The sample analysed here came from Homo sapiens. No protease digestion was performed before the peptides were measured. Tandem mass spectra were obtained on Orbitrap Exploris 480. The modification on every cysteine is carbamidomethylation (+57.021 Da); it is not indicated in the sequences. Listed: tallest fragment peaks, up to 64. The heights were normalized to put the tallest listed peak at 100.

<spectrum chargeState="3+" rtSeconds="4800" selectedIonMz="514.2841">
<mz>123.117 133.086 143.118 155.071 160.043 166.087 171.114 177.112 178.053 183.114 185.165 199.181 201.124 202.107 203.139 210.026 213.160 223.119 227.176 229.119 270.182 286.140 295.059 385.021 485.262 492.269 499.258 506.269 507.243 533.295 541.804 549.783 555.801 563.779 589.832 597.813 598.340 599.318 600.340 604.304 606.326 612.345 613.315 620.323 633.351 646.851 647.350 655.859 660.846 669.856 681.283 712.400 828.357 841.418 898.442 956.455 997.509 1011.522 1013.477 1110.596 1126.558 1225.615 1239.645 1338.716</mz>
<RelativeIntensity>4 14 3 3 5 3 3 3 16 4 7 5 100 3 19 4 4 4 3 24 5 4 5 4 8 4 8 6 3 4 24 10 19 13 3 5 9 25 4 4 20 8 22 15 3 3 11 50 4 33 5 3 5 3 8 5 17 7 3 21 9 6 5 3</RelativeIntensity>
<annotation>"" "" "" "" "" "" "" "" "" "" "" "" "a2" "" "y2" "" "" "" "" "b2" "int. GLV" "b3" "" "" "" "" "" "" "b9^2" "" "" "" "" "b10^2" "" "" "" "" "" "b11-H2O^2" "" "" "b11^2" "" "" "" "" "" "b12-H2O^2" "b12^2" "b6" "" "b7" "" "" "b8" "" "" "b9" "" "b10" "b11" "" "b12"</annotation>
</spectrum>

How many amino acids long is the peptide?
It has 14 residues.

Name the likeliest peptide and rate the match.
DLGEEHFKGLVLIA
Match confidence: 99%

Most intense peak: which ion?
The ion at m/z 201.124 is a2, corresponding to the first 2 residues (DL), charge 1+, minus CO.